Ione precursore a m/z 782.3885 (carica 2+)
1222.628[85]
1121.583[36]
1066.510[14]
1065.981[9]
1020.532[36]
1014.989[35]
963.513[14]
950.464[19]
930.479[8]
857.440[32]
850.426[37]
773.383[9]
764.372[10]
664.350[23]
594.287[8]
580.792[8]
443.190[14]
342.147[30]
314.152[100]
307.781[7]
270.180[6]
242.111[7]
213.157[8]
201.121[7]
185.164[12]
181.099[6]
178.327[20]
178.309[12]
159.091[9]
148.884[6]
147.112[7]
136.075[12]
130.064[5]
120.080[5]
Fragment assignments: 147.112 (y1) | 159.091 (imm. W) | 314.152 (a2) | 342.147 (b2) | 443.190 (b3) | 664.350 (y6) | 773.383 (p-H2O²⁺) | 850.426 (y7) | 963.513 (y8) | 1020.532 (y9) | 1121.583 (y10) | 1222.628 (y11)
Hits:
  C(nem)ITTGLWSSELTK | 99%
Elemental formula: C69H110N16O23S
Calculated mass: 1562.7650 Da
Precursor mass error: -1.7 ppm

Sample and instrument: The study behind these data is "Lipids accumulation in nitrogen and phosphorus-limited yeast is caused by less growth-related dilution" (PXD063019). The study covers Yarrowia lipolytica and Rhodotorula toruloides. Sample conditions: strain: IFO0880; material: cells; method: label-free data-dependent acquisition, Orbitrap Fusion Lumos. The proteins underwent trypsin digestion. Note that fragmentation was by HCD.